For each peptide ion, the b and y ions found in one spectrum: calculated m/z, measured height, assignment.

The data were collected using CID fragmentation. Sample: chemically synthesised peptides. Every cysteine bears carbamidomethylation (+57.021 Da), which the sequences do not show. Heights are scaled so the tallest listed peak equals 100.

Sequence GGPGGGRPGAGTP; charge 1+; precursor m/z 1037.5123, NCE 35
326.146	2 b_5
345.177	1 y_4
383.167	12 b_6
402.198	2 y_5
499.251	25 y_6
539.268	100 b_7
636.321	1 b_8
655.352	5 y_7
693.343	6 b_9
712.374	7 y_8
764.380	13 b_10
769.395	12 y_9
821.401	18 b_11
826.417	12 y_10
922.449	61 b_12
923.469	42 y_11
980.491	6 y_12

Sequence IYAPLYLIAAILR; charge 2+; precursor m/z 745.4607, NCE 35
277.155	21 b_2
288.203	5 y_2
348.192	20 b_3
385.268	1 y_7 2+
401.287	9 y_3
445.245	2 b_4
472.324	25 y_4
523.342	1 y_9 2+
543.361	21 y_5
558.329	6 b_5
571.868	56 y_10 2+
607.387	70 y_11 2+
656.445	22 y_6
688.919	2 y_12 2+
721.392	14 b_6
769.529	22 y_7
834.476	13 b_7
932.593	22 y_8
947.560	11 b_8
1018.597	17 b_9
1045.677	4 y_9
1089.634	8 b_10
1142.730	100 y_10
1202.718	6 b_11
1213.767	34 y_11
1315.802	3 b_12
1376.830	2 y_12

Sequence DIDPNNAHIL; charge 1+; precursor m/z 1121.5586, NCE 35
344.145	1 b_3
382.245	3 y_3
441.198	1 b_4
453.282	2 y_4
555.241	1 b_5
567.325	2 y_5
669.284	1 b_6
681.368	1 y_6
740.321	7 b_7
778.421	96 y_7
877.380	51 b_8
893.448	7 y_8
990.464	100 b_9
1006.532	10 y_9